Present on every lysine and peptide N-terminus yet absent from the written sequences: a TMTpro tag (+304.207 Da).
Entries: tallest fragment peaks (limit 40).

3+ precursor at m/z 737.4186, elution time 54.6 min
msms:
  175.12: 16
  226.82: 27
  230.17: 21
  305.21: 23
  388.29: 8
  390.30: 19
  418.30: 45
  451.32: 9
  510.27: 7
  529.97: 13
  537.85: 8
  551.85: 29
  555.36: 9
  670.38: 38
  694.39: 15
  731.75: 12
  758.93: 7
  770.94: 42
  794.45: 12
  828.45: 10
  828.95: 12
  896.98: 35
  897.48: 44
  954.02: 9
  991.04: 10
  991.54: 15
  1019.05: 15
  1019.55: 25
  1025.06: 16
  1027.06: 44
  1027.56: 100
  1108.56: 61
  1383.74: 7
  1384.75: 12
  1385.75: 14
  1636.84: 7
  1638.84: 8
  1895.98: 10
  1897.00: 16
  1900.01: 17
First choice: IHDKPSTEAITSFR (almost certain)
Calculated mass: 2209.2352 Da | Intensity explained: 52% | Cleavages seen: 8 of 13 | Measured neutral mass: 2209.234 Da
Matched peaks:
- y1+, 175.12
- y4+, 510.27
- y6+, 694.39
- y10+, 1108.56
- y11++, 770.94
- y12++, 828.45
- y13++, 896.98
- b1+, 418.30
- b2+, 555.36
- b3+, 670.38
- b4++, 551.85
- b8++, 758.93
- b9++, 794.45
- a1+, 390.30
- precursor-NH3+++, 731.75
- cleaved tag, 305.21
- y12++ isotope, 828.95
- y13++ isotope, 897.48

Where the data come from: The enzyme used for digestion was trypsin. Note that the instrument was Orbitrap Fusion Lumos.